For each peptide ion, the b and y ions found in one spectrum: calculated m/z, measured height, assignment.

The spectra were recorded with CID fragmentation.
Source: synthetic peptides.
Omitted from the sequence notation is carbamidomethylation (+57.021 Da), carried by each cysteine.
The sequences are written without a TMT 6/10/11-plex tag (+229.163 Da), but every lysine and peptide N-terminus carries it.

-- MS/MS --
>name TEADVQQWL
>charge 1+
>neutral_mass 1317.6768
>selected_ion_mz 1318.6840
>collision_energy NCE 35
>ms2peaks
460.2605	100 "b2"
531.2976	70 "b3"
574.2984	20 "y4"
646.3245	779 "b4"
745.3929	360 "b5"
873.4515	519 "b6"
1001.5101	999 "b7"
1187.5895	789 "b8"

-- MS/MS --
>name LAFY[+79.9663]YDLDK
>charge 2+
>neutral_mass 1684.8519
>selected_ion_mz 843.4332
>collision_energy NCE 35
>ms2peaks
343.2543	210 "b1"
376.2757	769 "y1"
414.2914	190 "b2"
491.3027	110 "y2"
561.3598	130 "b3"
563.2570	10 "y6²⁺"
604.3867	579 "y3"
636.7912	10 "y7²⁺"
672.3098	80 "y8²⁺"
719.4137	130 "y4"
804.3895	999 "b4"
882.4770	150 "y5"
967.4528	70 "b5"
1082.4797	689 "b6"
1125.5067	120 "y6"
1195.5638	90 "b7"
1272.5751	260 "y7"
1310.5907	709 "b8"
1343.6122	330 "y8"

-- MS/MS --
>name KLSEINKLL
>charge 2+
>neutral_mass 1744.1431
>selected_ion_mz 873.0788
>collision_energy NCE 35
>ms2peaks
458.7970	10 "b4²⁺"
515.3391	20 "b5²⁺"
572.3605	30 "b6²⁺"
587.4281	230 "b1"
602.4438	70 "y3"
700.5121	110 "b2"
716.4868	140 "y4"
750.9895	999 "b7²⁺"
787.5442	90 "b3"
807.5315	969 "b8²⁺"
829.5709	170 "y5"
916.5868	190 "b4"
958.6135	40 "y6"
1029.6709	80 "b5"
1045.6455	170 "y7"
1143.7137	90 "b6"
1158.7295	210 "y8"

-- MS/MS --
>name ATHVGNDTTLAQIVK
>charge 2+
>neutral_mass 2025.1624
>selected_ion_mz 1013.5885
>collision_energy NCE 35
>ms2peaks
301.2073	52 "b1"
376.2757	427 "y1"
402.2550	187 "b2"
462.7405	21 "b7²⁺"
475.3441	375 "y2"
513.2643	21 "b8²⁺"
539.3139	552 "b3"
563.7881	42 "b9²⁺"
588.4282	281 "y3"
620.3302	62 "b10²⁺"
638.3823	593 "b4"
655.8488	146 "b11²⁺"
694.9009	10 "y11²⁺"
695.4038	114 "b5"
716.4868	291 "y4"
719.8781	229 "b12²⁺"
744.4352	10 "y12²⁺"
776.4200	83 "b13²⁺"
787.5239	406 "y5"
809.4467	187 "b6"
812.9647	104 "y13²⁺"
825.9543	31 "b14²⁺"
863.4885	177 "y14²⁺"
900.6080	208 "y6"
924.4736	884 "b7"
1001.6556	83 "y7"
1025.5214	42 "b8"
1102.7034	905 "y8"
1126.5690	94 "b9"
1217.7302	166 "y9"
1239.6531	187 "b10"
1310.6902	229 "b11"
1331.7732	156 "y10"
1388.7947	999 "y11"
1438.7488	260 "b12"
1487.8630	333 "y12"
1551.8329	239 "b13"
1624.9220	114 "y13"
1650.9012	343 "b14"
1725.9696	62 "y14"

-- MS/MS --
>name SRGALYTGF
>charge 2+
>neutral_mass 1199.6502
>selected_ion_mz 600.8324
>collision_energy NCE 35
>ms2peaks
223.1077	120 "y2"
301.1846	50 "b4²⁺"
317.2022	20 "b1"
324.1554	80 "y3"
357.7266	150 "b5²⁺"
439.2583	380 "b6²⁺"
473.3033	80 "b2"
487.2187	90 "y4"
489.7821	519 "b7²⁺"
518.2928	999 "b8²⁺"
530.3248	40 "b3"
714.4460	200 "b5"
877.5093	330 "b6"
884.4625	30 "y8"
978.5570	110 "b7"
1035.5785	100 "b8"

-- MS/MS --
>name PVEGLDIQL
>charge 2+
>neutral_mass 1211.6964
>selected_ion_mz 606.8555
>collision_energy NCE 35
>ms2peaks
260.1605	326 "y2"
373.2445	43 "y3"
426.2914	239 "b2"
488.2715	65 "y4"
555.3340	109 "b3"
612.3555	22 "b4"
658.3770	22 "y6"
725.4395	304 "b5"
787.4196	109 "y7"
840.4664	912 "b6"
953.5505	999 "b7"
1081.6091	65 "b8"

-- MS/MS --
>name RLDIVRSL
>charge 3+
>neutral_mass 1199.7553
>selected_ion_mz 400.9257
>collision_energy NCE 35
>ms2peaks
193.6393	22 "b1²⁺"
307.6948	999 "b3²⁺"
351.7109	22 "y6²⁺"
375.2350	43 "y3"
413.7710	22 "b5²⁺"
474.3035	152 "y4"
587.3875	326 "y5"

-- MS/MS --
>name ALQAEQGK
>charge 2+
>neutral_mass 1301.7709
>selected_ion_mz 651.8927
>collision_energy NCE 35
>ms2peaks
301.2073	500 "b1"
376.2757	545 "y1"
381.2214	45 "y5²⁺"
414.2914	545 "b2"
433.2972	681 "y2"
445.2507	45 "y6²⁺"
501.7927	182 "y7²⁺"
542.3500	999 "b3"
561.3558	863 "y3"
613.3871	818 "b4"
690.3984	681 "y4"
742.4297	863 "b5"
761.4355	818 "y5"
870.4882	363 "b6"
889.4941	681 "y6"
927.5097	182 "b7"
1002.5781	636 "y7"

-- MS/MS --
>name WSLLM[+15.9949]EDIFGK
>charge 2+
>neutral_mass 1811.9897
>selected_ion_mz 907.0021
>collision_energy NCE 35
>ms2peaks
416.2495	166 "b1"
433.2972	333 "y2"
503.2816	166 "b2"
580.3656	333 "y3"
616.3656	333 "b3"
693.4497	999 "y4"
729.4497	333 "b4"
808.4766	166 "y5"
937.5192	166 "y6"
1084.5546	166 "y7"
1120.5546	666 "b7"
1233.6387	166 "b8"
1380.7070	166 "b9"
1397.7548	333 "y10"

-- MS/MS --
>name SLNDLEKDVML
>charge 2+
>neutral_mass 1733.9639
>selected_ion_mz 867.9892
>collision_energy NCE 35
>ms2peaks
317.2022	10 "b1"
430.2863	20 "b2"
538.8148	10 "y7²⁺"
544.3292	20 "b3"
629.8740	80 "b7²⁺"
653.3497	10 "y9²⁺"
659.3562	330 "b4"
687.3875	999 "b8²⁺"
709.8918	20 "y10²⁺"
736.9217	569 "b9²⁺"
772.4402	50 "b5"
802.4419	549 "b10²⁺"
834.4957	130 "y5"
901.4828	80 "b6"
963.5382	40 "y6"
1076.6223	260 "y7"
1191.6493	20 "y8"
1305.6921	20 "y9"
1418.7762	10 "y10"

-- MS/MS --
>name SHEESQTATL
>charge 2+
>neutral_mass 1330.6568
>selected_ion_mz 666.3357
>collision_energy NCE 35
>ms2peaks
233.1496	35 "y2"
405.2344	24 "y4"
454.2611	24 "b2"
464.2221	106 "b6²⁺"
514.7460	364 "b7²⁺"
533.2930	24 "y5"
550.2645	576 "b8²⁺"
583.3038	82 "b3"
600.7883	999 "b9²⁺"
620.3250	35 "y6"
712.3463	71 "b4"
799.3784	35 "b5"
927.4370	141 "b6"
1028.4846	47 "b7"
1099.5217	82 "b8"

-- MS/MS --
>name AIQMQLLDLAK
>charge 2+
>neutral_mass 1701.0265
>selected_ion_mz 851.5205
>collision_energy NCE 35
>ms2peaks
301.2073	171 "b1"
376.2757	885 "y1"
414.2914	171 "b2"
447.3128	342 "y2"
542.3500	285 "b3"
560.3969	742 "y3"
580.8492	57 "y8²⁺"
644.8785	143 "y9²⁺"
673.3904	257 "b4"
675.4238	428 "y4"
701.4205	57 "y10²⁺"
788.5079	400 "y5"
801.4490	999 "b5"
901.5920	228 "y6"
914.5331	314 "b6"
1027.6172	285 "b7"
1029.6505	200 "y7"
1142.6440	657 "b8"
1160.6910	200 "y8"
1255.7281	143 "b9"
1288.7496	171 "y9"
1326.7653	200 "b10"
1401.8337	114 "y10"